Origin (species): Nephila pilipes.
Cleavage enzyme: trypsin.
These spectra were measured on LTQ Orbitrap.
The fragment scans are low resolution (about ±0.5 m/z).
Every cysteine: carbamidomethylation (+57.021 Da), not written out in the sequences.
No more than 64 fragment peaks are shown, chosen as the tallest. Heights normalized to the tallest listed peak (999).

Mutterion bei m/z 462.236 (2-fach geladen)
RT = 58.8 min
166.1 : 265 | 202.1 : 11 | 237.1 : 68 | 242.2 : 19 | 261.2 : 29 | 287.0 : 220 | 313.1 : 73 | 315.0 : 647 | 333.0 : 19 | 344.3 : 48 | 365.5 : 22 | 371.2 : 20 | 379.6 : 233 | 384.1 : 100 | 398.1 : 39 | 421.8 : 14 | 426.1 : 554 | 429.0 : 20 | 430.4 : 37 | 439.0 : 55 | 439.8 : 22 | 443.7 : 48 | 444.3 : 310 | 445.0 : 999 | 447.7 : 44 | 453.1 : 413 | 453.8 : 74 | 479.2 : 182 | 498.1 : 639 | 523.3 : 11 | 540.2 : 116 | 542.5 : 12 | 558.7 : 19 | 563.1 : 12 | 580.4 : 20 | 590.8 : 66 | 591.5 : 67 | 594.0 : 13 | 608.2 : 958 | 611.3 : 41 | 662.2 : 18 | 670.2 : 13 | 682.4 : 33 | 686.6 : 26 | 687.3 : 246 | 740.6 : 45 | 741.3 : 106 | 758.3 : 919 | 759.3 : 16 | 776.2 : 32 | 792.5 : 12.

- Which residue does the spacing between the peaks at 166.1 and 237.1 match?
  The step is 71.0; alanine (A) has residue mass 71.0 and matches it.

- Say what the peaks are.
  b7 (758.3); y4 (498.1); b4 (426.1); p-H2O^2 (453.1); y1 (166.1); b6 (687.3); b5 (540.2); b7-NH3 (741.3); y3 (384.1); b3 (313.1); y2 (237.1); y5 (611.3); y6 (682.4); b7+i (759.3)

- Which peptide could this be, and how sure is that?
  LQALNM[Oxidation]AF, 99%

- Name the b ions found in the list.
  b3, b4, b5, b6 and b7.

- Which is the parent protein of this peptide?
  Major ampullate spidroin 2A variant 3 (MaSp2A3, A0A8X6QY56), residues 85 to 92 (shared; other genes: 7).

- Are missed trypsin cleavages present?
  No.